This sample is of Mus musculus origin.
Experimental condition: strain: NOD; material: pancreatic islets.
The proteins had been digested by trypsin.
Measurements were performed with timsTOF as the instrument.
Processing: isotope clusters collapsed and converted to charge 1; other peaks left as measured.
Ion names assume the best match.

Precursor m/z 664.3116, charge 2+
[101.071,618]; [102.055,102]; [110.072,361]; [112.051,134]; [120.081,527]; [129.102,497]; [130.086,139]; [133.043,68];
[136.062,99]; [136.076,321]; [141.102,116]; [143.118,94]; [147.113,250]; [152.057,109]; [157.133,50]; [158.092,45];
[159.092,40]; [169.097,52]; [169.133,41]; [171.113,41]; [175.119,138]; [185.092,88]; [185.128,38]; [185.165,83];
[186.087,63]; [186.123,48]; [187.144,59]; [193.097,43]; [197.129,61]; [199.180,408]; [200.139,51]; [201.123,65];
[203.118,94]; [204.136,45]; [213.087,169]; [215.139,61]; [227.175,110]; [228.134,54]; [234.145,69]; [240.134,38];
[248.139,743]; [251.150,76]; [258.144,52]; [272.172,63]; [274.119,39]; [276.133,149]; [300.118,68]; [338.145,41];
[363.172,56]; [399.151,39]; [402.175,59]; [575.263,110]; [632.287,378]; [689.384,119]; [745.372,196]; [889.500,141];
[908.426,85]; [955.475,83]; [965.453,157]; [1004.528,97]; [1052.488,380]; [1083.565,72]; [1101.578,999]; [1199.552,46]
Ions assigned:
y(1) 147.11
y(2) 234.15
y(5) 575.26
y(6) 632.29
y(7) 745.37
y(8) 908.43
y(10) 1052.49
y(11) 1199.55
b(2) 276.13
b(3) 363.17
b(9) 965.45
y(1)-18 129.10
y(1)-17 130.09
b(4)-18 402.18
a(1) 101.07
a(2) 248.14
internal-LG-28 143.12
internal-LG 171.11
internal-PD-28 185.09
internal-PD 213.09
internal-GPDE 399.15
imm E 102.06
imm F 120.08
imm Y 136.08
Putative peptide: [Carbamidomethyl]-AFSGYLGPDESK (fairly confident, 85%)
Modifications: carbamidomethylation on the N-terminus
Formula: C59H86N14O21
Calculated monoisotopic mass: 1326.6092 Da
Share of listed intensity explained: 55%
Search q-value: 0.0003
Source protein: S-formylglutathione hydrolase (Esd, Q9R0P3)
Measured neutral mass: 1326.609 Da
Residues the ladder does not order: P8-D9